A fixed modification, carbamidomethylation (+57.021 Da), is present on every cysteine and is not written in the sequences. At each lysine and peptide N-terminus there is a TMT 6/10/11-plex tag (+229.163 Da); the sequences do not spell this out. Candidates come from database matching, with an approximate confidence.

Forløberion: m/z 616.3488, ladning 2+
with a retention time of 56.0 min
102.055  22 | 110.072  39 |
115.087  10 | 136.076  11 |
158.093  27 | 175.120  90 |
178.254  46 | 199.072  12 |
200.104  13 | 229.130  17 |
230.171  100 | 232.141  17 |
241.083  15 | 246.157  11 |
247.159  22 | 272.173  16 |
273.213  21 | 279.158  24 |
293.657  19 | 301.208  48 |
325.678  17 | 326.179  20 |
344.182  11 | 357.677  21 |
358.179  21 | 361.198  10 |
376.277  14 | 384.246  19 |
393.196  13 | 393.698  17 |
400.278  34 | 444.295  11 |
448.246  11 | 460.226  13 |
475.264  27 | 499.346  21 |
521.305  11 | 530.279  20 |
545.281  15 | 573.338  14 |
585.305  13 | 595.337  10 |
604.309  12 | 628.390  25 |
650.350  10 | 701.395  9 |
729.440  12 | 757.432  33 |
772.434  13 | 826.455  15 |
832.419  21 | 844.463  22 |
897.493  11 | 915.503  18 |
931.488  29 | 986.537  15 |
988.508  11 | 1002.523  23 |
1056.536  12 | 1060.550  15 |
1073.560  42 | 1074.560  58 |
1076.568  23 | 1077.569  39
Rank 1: AVVEESAAAR
ID confidence: 99%
PTMs: only the fixed ones
Theoretical neutral mass: 1230.6771 Da
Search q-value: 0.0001
Protein's organism: Desulfitobacterium hafniense
Peak assignments: imm. E (102.055) | y1-NH3 (158.093) | y1 (175.120) | y2-NH3 (229.130) | tag ion (230.171) | y2 (246.157) | a1 (273.213) | b1 (301.208) | b2 (400.278) | y5 (475.264) | b3 (499.346) | y6 (604.309) | b4 (628.390) | a5 (729.440) | b5 (757.432) | b6-H2O (826.455) | y8 (832.419) | b6 (844.463) | b7-H2O (897.493) | b7 (915.503) | y9 (931.488) | b8 (986.537)
Likely co-fragmented peptide: AM[Oxidation]HEAASEAQEVVAR/3 at m/z 615.31, with y4 (444.295) | b2 (448.246) | y5 (573.338) | b3 (585.305) | y6 (701.395) | y7 (772.434) | y9 (988.508)

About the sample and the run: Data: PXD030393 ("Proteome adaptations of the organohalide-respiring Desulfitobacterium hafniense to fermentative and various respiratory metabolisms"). The origin of the sample is Desulfitobacterium hafniense DCB-2. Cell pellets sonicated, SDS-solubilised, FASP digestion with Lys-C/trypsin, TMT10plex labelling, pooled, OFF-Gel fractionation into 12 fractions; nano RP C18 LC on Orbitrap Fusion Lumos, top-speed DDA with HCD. Proteins were proteolysed with trypsin. Instrument: Orbitrap Fusion Lumos, HCD.